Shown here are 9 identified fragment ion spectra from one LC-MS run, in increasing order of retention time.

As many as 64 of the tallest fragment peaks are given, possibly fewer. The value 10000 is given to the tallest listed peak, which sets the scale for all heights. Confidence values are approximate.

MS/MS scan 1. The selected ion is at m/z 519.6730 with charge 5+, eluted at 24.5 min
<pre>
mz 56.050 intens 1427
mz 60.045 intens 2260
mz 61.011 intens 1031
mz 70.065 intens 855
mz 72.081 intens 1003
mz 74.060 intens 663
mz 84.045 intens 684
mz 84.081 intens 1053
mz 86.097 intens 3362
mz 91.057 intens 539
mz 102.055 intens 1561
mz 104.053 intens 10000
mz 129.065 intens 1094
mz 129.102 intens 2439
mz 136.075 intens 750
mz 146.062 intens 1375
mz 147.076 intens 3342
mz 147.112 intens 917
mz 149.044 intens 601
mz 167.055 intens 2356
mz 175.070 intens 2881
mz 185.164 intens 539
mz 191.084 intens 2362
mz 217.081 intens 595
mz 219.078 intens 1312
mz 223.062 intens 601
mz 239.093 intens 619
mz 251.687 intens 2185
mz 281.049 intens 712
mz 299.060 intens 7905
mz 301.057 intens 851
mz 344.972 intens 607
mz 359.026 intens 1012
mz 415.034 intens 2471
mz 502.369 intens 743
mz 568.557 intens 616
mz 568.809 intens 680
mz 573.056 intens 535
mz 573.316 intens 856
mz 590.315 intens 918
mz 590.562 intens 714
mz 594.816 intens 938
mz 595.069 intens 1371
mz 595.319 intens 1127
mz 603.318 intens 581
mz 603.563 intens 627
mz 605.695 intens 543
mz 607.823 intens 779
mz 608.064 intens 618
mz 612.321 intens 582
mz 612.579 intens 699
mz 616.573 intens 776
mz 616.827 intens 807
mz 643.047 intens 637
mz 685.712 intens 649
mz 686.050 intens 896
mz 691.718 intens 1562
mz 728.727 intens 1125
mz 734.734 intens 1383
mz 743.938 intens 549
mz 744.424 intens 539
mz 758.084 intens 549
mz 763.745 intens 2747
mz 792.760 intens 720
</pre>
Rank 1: MSSSEEESKIDLLDRKEDVKKK (highly likely)
Fragment matches:
mz,ion
147.112,y1 +K
74.060,y1^2
502.369,y4 +VKK
251.687,y4^2
743.938,y12^2
605.695,y15^3 +SKI
691.718,y17^3 +EE
734.734,y18^3 +E
763.745,y19^3 +S
792.760,y20^3 +S
219.078,b2 +MS
129.102,y1-18
191.084,a2
60.045,imm(S)
72.081,imm(V)
84.045,imm(E-18)
84.081,imm(K-17)
86.097,imm(L/I)
102.055,imm(E)
104.053,imm(M)

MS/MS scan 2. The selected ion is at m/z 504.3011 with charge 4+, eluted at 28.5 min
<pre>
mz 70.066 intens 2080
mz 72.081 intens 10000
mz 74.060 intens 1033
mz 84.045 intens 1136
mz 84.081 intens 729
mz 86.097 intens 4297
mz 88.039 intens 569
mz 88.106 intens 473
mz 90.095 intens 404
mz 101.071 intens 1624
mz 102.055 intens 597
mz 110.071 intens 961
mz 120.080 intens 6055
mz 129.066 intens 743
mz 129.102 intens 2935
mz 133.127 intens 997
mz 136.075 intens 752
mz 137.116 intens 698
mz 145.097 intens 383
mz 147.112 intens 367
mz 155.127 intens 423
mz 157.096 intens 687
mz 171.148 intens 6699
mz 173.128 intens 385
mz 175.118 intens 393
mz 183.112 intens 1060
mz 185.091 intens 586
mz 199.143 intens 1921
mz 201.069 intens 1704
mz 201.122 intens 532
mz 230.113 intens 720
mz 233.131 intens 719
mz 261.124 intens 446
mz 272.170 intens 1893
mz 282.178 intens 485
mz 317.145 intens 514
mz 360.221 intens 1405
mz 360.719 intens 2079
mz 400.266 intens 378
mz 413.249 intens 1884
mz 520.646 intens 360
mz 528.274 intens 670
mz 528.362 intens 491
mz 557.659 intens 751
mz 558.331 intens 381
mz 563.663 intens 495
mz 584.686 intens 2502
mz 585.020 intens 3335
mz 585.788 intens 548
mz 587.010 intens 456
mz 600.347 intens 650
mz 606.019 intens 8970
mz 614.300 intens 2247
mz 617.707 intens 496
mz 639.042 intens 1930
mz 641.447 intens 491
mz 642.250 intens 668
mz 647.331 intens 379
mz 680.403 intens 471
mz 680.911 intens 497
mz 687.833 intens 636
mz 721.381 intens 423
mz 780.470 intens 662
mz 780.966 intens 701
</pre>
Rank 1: VVGAQSLKEM[Oxidation]VSKLKKPR (almost certain)
Fragment matches:
mz,ion
175.118,y1 +R
272.170,y2 +P
400.266,y3 +K
528.362,y4 +K
641.447,y5 +L
680.403,y11^2
780.470,y13^2 +SL
520.646,y13^3
587.010,y15^3 +AQ
606.019,y16^3 +G
639.042,y17^3 +V
199.143,b2 +VV
171.148,a2
129.066,internal GA
129.102,internal VG-28
157.096,internal VG
173.128,internal SL-28
183.112,internal SL-18
201.122,internal SL
70.066,imm(P)
72.081,imm(V)
84.045,imm(E-18)
84.081,imm(K-17)
86.097,imm(L/I)
101.071,imm(Q)
102.055,imm(E)
680.911,y11^2 13C
780.966,y13^2 13C

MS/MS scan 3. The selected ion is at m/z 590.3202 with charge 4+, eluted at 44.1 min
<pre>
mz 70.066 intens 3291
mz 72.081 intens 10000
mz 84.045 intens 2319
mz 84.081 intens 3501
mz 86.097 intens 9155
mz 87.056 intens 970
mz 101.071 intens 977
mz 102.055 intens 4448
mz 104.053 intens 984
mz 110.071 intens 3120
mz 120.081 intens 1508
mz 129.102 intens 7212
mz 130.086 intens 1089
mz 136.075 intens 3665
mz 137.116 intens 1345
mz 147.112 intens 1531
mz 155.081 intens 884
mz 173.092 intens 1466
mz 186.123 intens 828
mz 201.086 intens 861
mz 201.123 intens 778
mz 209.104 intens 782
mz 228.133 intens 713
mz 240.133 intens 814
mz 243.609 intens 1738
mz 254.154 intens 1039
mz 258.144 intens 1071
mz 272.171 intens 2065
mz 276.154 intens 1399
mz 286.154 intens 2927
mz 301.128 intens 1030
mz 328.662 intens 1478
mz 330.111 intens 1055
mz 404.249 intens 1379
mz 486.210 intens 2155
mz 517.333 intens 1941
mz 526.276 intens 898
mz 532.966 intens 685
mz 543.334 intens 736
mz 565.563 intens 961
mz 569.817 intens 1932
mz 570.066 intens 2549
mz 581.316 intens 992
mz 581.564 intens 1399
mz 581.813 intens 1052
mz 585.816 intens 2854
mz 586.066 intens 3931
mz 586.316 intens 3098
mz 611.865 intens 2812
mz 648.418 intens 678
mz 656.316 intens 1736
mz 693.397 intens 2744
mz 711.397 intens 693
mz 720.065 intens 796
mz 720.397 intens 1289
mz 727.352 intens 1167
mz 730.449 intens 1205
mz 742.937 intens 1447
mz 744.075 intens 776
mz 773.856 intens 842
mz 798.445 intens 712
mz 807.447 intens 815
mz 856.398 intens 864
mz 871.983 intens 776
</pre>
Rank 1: EAM[Oxidation]RIGAEVYHNLKNVIKEK (almost certain)
Fragment matches:
mz,ion
147.112,y1 +K
276.154,y2 +E
404.249,y3 +K
517.333,y4 +I
730.449,y6 +NV
543.334,y9^2 +NLK
611.865,y10^2 +H
693.397,y11^2 +Y
742.937,y12^2 +V
807.447,y13^2 +E
720.065,y18^3
201.086,b2 +EA
129.102,y1-18
130.086,y1-17
258.144,y2-18
798.445,y13-18^2
330.111,b3-18
486.210,b4-18
243.609,b4-18^2
656.316,b6-18
328.662,b6-18^2
727.352,b7-18
856.398,b8-18
102.055,a1
173.092,a2
585.816,parent-18^4
586.066,parent-17^4
228.133,internal NL
301.128,internal YH
72.081,imm(V)
84.045,imm(E-18)
84.081,imm(K-17)
86.097,imm(L/I)
87.056,imm(N)
104.053,imm(M)
110.071,imm(H)
136.075,imm(Y)
586.316,parent-17^4 13C
720.397,y18^3 13C

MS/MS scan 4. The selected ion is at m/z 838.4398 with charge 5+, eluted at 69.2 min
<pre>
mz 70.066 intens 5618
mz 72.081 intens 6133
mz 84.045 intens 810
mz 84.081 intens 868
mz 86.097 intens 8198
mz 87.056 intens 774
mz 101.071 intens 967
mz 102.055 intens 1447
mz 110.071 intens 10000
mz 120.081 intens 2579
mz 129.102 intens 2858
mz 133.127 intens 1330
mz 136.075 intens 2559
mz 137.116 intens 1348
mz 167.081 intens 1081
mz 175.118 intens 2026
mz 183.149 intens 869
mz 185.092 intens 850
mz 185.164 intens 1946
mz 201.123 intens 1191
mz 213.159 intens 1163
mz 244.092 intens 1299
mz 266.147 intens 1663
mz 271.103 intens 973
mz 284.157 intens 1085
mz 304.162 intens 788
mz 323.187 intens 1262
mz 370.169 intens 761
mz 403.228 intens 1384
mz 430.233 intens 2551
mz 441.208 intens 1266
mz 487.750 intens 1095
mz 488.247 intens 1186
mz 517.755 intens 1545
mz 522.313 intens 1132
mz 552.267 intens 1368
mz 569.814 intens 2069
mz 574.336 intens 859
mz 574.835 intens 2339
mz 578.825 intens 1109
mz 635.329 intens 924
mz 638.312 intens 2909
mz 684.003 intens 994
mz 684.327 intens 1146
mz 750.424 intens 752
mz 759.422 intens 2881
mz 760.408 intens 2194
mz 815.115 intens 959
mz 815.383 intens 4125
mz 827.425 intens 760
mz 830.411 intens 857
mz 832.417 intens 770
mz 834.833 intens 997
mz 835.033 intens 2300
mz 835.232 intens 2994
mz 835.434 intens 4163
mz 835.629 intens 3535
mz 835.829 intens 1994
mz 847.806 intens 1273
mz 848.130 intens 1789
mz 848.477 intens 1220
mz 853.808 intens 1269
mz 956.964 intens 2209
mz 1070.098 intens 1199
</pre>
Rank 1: IKLEAERFENLREIGNLLHPSVPISNDEDVDNKVER (highly likely)
Fragment matches:
mz,ion
175.118,y1 +R
304.162,y2 +E
403.228,y3 +V
323.187,y5^2 +NK
430.233,y7^2 +VD
487.750,y8^2 +D
552.267,y9^2 +E
815.383,y14^2
956.964,y17^2 +PSV
638.312,y17^3
684.003,y18^3 +H
750.424,b12^2
1070.098,b18^2
759.422,b19^3 +H
853.808,b22^3 +PSV
834.833,parent-18^5
835.033,parent-17^5
167.081,internal PS-18
185.092,internal PS
201.123,internal IS
244.092,internal EN
266.147,internal PSV-18
284.157,internal PSV
70.066,imm(P)
72.081,imm(V)
84.045,imm(E-18)
84.081,imm(K-17)
86.097,imm(L/I)
87.056,imm(N)
102.055,imm(E)
110.071,imm(H)
120.081,imm(F)
488.247,y8^2 13C
835.232,parent-17^5 13C
835.434,parent-17^5 13C2
835.629,parent-17^5 13C3

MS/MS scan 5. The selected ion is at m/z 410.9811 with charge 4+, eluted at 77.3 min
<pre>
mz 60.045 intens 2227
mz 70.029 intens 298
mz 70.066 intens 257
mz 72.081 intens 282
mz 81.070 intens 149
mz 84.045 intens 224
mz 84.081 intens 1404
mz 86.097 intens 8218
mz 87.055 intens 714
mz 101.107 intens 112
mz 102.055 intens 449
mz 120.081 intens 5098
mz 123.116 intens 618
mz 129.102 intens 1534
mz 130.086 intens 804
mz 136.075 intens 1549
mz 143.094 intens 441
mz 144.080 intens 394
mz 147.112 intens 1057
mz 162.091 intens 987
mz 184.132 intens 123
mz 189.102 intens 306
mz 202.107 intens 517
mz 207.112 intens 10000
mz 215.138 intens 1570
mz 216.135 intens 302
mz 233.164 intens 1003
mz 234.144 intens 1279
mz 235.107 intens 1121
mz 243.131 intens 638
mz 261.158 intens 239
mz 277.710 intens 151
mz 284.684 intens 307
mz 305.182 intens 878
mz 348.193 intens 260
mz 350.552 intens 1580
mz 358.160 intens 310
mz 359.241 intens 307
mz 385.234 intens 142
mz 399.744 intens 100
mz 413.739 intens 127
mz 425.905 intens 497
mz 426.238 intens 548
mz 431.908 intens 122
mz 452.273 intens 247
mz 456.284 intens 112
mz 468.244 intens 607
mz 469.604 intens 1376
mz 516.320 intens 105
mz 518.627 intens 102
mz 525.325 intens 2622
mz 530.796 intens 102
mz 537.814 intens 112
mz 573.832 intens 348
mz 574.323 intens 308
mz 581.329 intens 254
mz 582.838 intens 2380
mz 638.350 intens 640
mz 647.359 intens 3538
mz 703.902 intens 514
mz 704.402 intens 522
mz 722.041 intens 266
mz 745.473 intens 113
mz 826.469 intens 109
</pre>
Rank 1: SFLEDIRKALYASK (almost certain)
Fragment matches:
mz,ion
147.112,y1 +K
234.144,y2 +S
305.182,y3 +A
468.244,y4 +Y
581.329,y5 +L
525.325,y9^2
350.552,y9^3
582.838,y10^2 +D
647.359,y11^2 +E
431.908,y11^3
703.902,y12^2 +L
469.604,y12^3
518.627,y13^3 +F
235.107,b2 +SF
348.193,b3 +L
530.796,b9^2
129.102,y1-18
130.086,y1-17
216.135,y2-18
516.320,y9-18^2
573.832,y10-18^2
574.323,y10-17^2
638.350,y11-18^2
60.045,a1
207.112,a2
215.138,internal LE-28
233.164,internal FL-28
243.131,internal LE
261.158,internal FL
358.160,internal LED
84.045,imm(E-18)
84.081,imm(K-17)
86.097,imm(L/I)
101.107,imm(K)
102.055,imm(E)
120.081,imm(F)
136.075,imm(Y)
704.402,y12^2 13C

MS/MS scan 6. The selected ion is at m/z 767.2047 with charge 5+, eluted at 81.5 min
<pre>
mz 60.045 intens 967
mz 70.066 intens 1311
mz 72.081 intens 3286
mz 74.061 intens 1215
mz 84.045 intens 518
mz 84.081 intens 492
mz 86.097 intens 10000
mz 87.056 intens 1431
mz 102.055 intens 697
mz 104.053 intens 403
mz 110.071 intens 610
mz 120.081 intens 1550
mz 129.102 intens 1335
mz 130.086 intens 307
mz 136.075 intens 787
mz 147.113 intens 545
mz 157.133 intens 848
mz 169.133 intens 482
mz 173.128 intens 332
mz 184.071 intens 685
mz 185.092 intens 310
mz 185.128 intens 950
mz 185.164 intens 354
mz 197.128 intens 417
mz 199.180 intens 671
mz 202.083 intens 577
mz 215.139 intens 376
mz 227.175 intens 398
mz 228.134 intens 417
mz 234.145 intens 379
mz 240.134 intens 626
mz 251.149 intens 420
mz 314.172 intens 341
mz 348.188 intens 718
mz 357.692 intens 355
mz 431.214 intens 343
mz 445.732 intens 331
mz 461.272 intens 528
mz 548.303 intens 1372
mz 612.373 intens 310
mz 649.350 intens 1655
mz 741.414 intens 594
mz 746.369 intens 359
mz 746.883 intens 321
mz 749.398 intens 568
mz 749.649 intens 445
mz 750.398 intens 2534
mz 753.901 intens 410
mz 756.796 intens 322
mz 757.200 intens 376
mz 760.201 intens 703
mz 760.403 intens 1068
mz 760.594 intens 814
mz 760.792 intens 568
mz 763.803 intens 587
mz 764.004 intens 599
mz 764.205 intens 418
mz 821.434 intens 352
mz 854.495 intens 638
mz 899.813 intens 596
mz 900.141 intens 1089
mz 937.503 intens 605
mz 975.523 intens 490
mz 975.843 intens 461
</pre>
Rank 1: ALEKGIEILTDMSRPVELSDRETLLNSATTSLNSK (highly likely)
Fragment matches:
mz,ion
147.113,y1 +K
74.061,y1^2
234.145,y2 +S
348.188,y3 +N
461.272,y4 +L
548.303,y5 +S
649.350,y6 +T
750.398,y7 +T
821.434,y8 +A
185.128,b2 +AL
314.172,b3 +E
612.373,b6 +KGI
741.414,b7 +E
854.495,b8 +I
899.813,b24^3
937.503,b25^3 +L
129.102,y1-18
130.086,y1-17
445.732,y9-18^2
157.133,a2
763.803,parent-17^5
169.133,internal PV-28
184.071,internal NS-18
197.128,internal PV
199.180,internal IL-28
202.083,internal NS
215.139,internal LT
227.175,internal IL
228.134,internal LN
60.045,imm(S)
70.066,imm(P)
72.081,imm(V)
84.045,imm(E-18)
84.081,imm(K-17)
86.097,imm(L/I)
87.056,imm(N)
102.055,imm(E)
104.053,imm(M)
764.004,parent-17^5 13C
764.205,parent-17^5 13C2
900.141,b24^3 13C

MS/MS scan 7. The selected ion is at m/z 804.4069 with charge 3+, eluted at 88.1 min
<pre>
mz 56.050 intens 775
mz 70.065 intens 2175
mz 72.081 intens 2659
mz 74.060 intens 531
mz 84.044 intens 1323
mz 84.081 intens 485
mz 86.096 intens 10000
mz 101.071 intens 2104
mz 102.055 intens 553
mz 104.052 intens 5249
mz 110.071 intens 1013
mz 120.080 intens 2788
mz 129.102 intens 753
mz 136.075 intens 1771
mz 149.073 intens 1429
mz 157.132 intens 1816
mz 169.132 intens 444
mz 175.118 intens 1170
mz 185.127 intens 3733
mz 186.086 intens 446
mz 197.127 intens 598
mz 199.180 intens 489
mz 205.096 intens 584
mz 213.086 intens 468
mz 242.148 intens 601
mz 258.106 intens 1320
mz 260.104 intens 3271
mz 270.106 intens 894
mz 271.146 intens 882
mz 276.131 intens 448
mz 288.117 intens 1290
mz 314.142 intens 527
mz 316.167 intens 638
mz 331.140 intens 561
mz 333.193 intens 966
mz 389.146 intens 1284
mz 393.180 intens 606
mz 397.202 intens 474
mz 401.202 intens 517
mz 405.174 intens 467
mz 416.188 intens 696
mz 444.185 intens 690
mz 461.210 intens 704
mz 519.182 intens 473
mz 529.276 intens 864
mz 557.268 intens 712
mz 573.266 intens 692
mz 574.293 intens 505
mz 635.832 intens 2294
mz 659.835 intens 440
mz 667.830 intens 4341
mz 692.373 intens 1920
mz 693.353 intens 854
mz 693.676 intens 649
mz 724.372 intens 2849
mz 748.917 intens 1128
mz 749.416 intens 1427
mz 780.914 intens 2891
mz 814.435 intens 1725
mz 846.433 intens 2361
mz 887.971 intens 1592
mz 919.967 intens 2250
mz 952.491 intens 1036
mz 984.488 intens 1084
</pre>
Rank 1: LAMQEFMILPVGAANFREAM[Oxidation]R (highly likely)
Fragment matches:
mz,ion
175.118,y1 +R
667.830,y12^2
724.372,y13^2 +L
780.914,y14^2 +I
846.433,y15^2 +M
919.967,y16^2 +F
984.488,y17^2 +E
185.127,b2 +LA
316.167,b3 +M
573.266,b5 +QE
635.832,y12-64^2
692.373,y13-64^2
748.917,y14-64^2
814.435,y15-64^2
887.971,y16-64^2
952.491,y17-64^2
157.132,a2
169.132,internal PV-28
186.086,internal AN
197.127,internal PV
258.106,internal QE
260.104,internal MQ
314.142,internal GAAN
331.140,internal AMQ
389.146,internal MQE
405.174,internal QEF
70.065,imm(P)
72.081,imm(V)
84.044,imm(E-18)
86.096,imm(L/I)
101.071,imm(Q)
102.055,imm(E)
104.052,imm(M)
120.080,imm(F)
749.416,y14-64^2 13C

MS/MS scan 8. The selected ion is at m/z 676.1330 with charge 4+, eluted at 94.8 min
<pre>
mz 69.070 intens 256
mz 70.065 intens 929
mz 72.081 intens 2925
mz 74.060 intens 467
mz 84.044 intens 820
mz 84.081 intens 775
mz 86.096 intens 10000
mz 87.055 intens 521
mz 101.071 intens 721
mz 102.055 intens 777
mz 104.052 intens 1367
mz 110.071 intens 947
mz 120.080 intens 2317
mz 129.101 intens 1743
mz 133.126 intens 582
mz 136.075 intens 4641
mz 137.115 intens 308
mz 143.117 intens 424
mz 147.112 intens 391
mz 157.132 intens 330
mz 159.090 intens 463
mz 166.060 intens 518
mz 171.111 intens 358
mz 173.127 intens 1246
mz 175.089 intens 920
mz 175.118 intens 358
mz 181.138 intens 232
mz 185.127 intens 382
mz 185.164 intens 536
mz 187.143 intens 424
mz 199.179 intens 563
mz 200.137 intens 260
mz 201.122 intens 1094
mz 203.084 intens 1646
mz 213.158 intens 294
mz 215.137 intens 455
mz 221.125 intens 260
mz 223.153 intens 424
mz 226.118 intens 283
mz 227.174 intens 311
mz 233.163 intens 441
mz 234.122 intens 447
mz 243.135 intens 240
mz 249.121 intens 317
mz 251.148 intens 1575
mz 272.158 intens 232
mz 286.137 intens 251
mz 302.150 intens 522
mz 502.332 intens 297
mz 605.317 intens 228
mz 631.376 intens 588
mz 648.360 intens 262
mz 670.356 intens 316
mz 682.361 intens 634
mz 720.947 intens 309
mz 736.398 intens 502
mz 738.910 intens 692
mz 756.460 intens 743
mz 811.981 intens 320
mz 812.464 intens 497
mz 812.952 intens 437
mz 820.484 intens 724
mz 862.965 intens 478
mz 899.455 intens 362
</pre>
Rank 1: LHSLLGDYYQAIKVLENIELNKK (highly likely)
Fragment matches:
mz,ion
147.112,y1 +K
74.060,y1^2
502.332,y4 +LNK
631.376,y5 +E
720.947,y12^2
756.460,y13^2 +A
820.484,y14^2 +Q
251.148,b2 +LH
736.398,b7
899.455,b8 +Y
129.101,y1-18
811.981,y14-17^2
223.153,a2
143.117,internal LG-28
157.132,internal AI-28
171.111,internal LG
173.127,internal SL-28
185.127,internal AI
185.164,internal VL-28
199.179,internal LL-28
201.122,internal SL
213.158,internal VL
215.137,internal LE-28
227.174,internal LL
243.135,internal LE
286.137,internal LGD
72.081,imm(V)
84.044,imm(E-18)
84.081,imm(K-17)
86.096,imm(L/I)
87.055,imm(N)
101.071,imm(Q)
102.055,imm(E)
110.071,imm(H)
136.075,imm(Y)

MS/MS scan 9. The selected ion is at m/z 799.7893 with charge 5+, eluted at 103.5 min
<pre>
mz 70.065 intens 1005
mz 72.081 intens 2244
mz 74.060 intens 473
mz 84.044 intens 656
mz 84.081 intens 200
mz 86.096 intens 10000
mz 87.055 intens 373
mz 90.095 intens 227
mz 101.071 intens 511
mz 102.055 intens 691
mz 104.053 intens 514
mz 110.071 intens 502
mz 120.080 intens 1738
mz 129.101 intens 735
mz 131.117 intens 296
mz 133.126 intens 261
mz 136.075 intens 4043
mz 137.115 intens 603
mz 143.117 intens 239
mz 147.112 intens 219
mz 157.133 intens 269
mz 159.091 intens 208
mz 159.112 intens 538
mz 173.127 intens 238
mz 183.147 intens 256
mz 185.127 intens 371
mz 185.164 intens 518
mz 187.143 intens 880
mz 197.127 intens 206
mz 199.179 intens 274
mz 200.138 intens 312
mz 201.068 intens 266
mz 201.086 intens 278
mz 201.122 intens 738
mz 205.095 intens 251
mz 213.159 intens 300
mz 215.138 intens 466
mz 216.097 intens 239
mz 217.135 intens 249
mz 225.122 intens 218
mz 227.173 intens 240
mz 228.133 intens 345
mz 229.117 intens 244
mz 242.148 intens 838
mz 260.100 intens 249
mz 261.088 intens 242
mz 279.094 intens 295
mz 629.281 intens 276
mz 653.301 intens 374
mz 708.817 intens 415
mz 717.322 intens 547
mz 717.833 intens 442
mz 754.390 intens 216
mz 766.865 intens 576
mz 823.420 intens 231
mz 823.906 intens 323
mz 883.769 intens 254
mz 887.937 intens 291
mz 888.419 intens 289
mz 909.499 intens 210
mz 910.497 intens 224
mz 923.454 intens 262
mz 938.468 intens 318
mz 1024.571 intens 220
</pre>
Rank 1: IQNTGDYYDLYGGEKFATLAELVQYYMEHHGQLK (highly likely)
Fragment matches:
mz,ion
147.112,y1 +K
74.060,y1^2
653.301,y10^2
717.322,y11^2 +Q
766.865,y12^2 +V
823.420,y13^2 +L
887.937,y14^2 +E
923.454,y15^2 +A
883.769,y23^3
242.148,b2 +IQ
629.281,b6
129.101,y1-18
708.817,y11-17^2
225.122,b2-17
157.133,internal LA-28
185.127,internal LA
185.164,internal LV-28
187.143,internal TL-28
197.127,internal TL-18
200.138,internal VQ-28
201.086,internal AE
201.122,internal DL-28
213.159,internal LV
215.138,internal TL
216.097,internal NT
228.133,internal VQ
229.117,internal DL
261.088,internal ME
279.094,internal DY
72.081,imm(V)
84.044,imm(E-18)
84.081,imm(K-17)
86.096,imm(L/I)
87.055,imm(N)
101.071,imm(Q)
102.055,imm(E)
104.053,imm(M)
110.071,imm(H)
120.080,imm(F)
136.075,imm(Y)

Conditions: Species: Homo sapiens. Protease for the digest: trypsin. Ion dissociation was performed by HCD.